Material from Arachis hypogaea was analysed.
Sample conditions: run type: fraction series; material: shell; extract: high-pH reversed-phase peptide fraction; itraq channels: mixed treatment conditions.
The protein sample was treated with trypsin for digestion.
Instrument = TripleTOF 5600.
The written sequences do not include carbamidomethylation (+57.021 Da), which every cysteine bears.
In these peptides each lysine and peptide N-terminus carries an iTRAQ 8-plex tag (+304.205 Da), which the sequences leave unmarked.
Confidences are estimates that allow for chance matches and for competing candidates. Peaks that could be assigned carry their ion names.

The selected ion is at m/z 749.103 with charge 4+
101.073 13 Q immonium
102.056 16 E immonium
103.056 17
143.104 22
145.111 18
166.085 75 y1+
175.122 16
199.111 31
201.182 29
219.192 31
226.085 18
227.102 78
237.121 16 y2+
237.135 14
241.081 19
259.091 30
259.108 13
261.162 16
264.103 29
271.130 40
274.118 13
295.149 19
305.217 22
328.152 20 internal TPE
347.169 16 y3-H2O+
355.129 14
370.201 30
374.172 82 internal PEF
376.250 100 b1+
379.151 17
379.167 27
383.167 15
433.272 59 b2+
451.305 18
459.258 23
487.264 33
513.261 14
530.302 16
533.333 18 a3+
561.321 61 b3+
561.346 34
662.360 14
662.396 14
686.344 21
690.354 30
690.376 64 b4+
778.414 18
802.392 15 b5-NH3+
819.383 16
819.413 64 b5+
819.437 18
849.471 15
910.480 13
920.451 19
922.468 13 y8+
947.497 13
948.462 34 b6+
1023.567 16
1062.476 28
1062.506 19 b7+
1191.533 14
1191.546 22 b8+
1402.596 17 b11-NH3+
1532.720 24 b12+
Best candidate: AGQEEENEGGNIFSGFTPEFLAQAF
Estimated confidence: secure
Runners-up: none
Elemental formula: C127[13C]7H193N32[15N]O45
Calculated monoisotopic mass: 2992.4034 Da
Intensity explained: 44%
Cleavages seen: 12 of 24
Precursor neutral mass: 2992.383 Da
Residues the ladder does not order: G9-I12, F13-T17, P18-Q23